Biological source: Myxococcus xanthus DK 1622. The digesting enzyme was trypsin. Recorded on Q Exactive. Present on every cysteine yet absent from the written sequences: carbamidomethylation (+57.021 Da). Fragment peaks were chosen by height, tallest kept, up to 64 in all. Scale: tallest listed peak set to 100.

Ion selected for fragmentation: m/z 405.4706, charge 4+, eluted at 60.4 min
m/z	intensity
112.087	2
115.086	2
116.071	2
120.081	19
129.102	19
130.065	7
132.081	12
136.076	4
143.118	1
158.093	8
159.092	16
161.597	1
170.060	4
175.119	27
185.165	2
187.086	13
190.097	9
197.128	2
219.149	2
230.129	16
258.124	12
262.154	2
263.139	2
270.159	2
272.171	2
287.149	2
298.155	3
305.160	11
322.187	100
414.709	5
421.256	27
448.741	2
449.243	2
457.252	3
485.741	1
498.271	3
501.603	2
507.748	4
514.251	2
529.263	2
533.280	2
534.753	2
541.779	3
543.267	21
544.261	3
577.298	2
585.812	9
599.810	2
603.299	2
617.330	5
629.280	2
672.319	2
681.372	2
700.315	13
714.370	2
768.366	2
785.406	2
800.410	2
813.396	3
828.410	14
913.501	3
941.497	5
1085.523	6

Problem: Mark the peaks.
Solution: 112.087 is imm. R-NH3; 120.081 is imm. F; 158.093 is y1-NH3; 159.092 is imm. W; 161.597 is y2^2; 175.119 is y1; 230.129 is a2; 258.124 is b2; 305.160 is y2-NH3; 322.187 is y2; 421.256 is y3; 457.252 is b4; 514.251 is int RWGN; 534.753 is b9-NH3^2; 543.267 is b9^2; 599.810 is b10^2; 617.330 is y10^2; 681.372 is y11^2; 714.370 is b12-NH3^2; 1085.523 is b9

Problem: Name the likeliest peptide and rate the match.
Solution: AWKADRWGNLVFR, almost certain